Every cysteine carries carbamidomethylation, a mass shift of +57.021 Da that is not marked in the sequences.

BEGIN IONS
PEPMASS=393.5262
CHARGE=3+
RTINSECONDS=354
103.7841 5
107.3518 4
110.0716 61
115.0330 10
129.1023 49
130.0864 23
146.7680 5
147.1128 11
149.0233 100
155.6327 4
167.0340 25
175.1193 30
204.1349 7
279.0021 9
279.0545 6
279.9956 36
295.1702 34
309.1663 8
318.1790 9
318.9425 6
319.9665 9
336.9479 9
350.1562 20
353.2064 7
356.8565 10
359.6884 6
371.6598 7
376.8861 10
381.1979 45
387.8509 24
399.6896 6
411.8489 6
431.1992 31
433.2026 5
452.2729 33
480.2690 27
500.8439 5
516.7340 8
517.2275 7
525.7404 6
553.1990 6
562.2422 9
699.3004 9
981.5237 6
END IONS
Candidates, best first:
- RSHVHEDNGK (prob. 99%)
Modified residues: none; Molecular formula: C47H75N19O17; Error: -1.7 ppm; Protein match: Ubiquitin carboxyl-terminal hydrolase 53 (USP53, Q70EK8); Location: 783-792
Labelled peaks: 110.0716: Imm-H, 129.1023: y1-H2O, 381.1979: b3, 452.2729: a4, 431.1992: b7^2, 480.2690: b4, 387.8509: precursor-NH3^3, 130.0864: y1-NH3, 350.1562: y6^2, 147.1128: y1, 318.1790: y3, 562.2422: y5, 699.3004: y6, 309.1663: b5^2, 516.7340: b9^2, 204.1349: y2, 353.2064: a3, 399.6896: y7^2, 433.2026: y4

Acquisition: Origin (species): Homo sapiens. Sample details: material: cell line; strain: OVISE. enzyme=trypsin. Ions fragmented via HCD.